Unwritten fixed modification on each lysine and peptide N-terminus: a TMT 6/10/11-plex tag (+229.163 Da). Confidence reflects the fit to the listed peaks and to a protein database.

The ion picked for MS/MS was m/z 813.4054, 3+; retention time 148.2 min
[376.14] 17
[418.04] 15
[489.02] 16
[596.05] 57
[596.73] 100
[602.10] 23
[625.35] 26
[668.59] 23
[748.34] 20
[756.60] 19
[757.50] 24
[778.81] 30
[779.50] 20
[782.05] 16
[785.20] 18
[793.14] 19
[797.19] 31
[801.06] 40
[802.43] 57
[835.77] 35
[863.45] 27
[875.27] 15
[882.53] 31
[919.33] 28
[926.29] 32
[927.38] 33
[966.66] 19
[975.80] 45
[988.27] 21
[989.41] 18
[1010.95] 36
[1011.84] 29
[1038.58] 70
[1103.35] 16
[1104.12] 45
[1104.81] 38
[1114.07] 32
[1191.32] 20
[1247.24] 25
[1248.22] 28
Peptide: EGSGGNAWDSGPPAGPGILAWGR (90%)
Formula: C105[13C]4H161N30[15N]O33; Calculated mass: 2437.1978 Da; Precursor error: -1.4 ppm; Source protein: Trinucleotide repeat-containing gene 6C protein (TNRC6C, Q9HCJ0); Residues: 501-523; Species: Homo sapiens; Precursor neutral mass: 2437.194 Da
Peaks accounted for:
y3	418.04
y4	489.02
y5	602.10
y9	926.29
y12	1191.32
y12(2+)	596.73
y14(2+)	668.59
b7	802.43
b8	988.27
b9	1103.35
b11	1247.24
b14(2+)	756.60
b18(2+)	919.33
b19(2+)	975.80
b20(2+)	1010.95
b21(2+)	1104.12
b15(2+) or b7-NH3	785.20

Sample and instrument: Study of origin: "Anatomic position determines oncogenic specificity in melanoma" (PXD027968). Derived from Homo sapiens. Cell lysis, anti-V5 immunoprecipitation on Protein G beads, on-bead trypsin/LysC digestion, TMT11-plex labelling, high-pH reversed-phase fractionation into 4 fractions; EASY-nLC 1200 with Orbitrap Fusion Lumos, MS3 SPS. The sample: strain: WM3918; material: melanoma cells; genotype: CRKL overexpression; extract: anti-V5 immunoprecipitation; multiplexed groups: V5-tagged CRKL bait (6 replicates) and untagged CRKL control (5 replicates). The protein sample was treated with trypsin for digestion. Mass spectrometer Orbitrap Fusion Lumos, fragmentation CID. Fragment m/z values are accurate only to about 0.5.